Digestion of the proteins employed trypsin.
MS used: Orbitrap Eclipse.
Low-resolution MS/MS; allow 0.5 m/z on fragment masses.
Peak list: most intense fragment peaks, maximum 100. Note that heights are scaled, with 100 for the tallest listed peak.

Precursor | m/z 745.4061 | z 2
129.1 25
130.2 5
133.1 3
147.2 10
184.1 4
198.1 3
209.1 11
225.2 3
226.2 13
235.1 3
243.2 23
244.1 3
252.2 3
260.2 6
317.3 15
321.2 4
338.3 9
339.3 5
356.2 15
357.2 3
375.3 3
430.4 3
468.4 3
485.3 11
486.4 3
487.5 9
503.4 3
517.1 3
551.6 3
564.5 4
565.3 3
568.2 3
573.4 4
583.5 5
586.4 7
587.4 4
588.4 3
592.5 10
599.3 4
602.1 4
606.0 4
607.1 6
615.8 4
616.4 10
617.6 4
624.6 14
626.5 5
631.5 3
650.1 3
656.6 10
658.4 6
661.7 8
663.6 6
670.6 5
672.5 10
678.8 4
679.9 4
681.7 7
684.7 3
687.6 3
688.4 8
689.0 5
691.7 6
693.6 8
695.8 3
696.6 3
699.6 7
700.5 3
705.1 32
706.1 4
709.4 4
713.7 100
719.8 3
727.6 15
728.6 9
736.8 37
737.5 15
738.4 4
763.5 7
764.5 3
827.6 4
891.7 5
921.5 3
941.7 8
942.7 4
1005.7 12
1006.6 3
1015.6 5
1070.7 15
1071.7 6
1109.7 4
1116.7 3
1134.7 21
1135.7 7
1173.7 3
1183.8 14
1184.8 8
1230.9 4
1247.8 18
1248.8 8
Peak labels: 147.2 y1 +K | 260.2 y2 +L | 317.3 y3 +G | 430.4 y4 +I | 487.5 y5 +G | 616.4 y6 +E | 763.5 y7 +M[+15.9949] | 1005.7 y9 +NK | 1134.7 y10 +E | 1247.8 y11 +L | 624.6 y11(2+) | 243.2 b2 +NK | 356.2 b3 +L | 485.3 b4 +E | 599.3 b5 +N | 727.6 b6 +K | 1173.7 b10 | 672.5 b12(2+) +GL | 129.1 y1-H2O | 1116.7 y10-H2O | 225.2 b2-H2O | 226.2 b2-NH3 | 338.3 b3-H2O | 468.4 b4-NH3 | 709.4 b6-H2O | 736.8 parent-H2O(2+) | 357.2 b3 isotope | 486.4 b4 isotope | 728.6 b6 isotope | 764.5 y7 isotope | 1006.6 y9 isotope | 1135.7 y10 isotope | 1248.8 y11 isotope
Proposed peptides: {"NKLENKM[+15.9949]EGIGLK": "very strong"}
Modifications: oxidation on M7; Chemical formula: C63H112N18O21S; Theoretical neutral mass: 1488.7970 Da; Bond coverage: 11 of 12; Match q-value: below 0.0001; Order taken from the database: N1-K2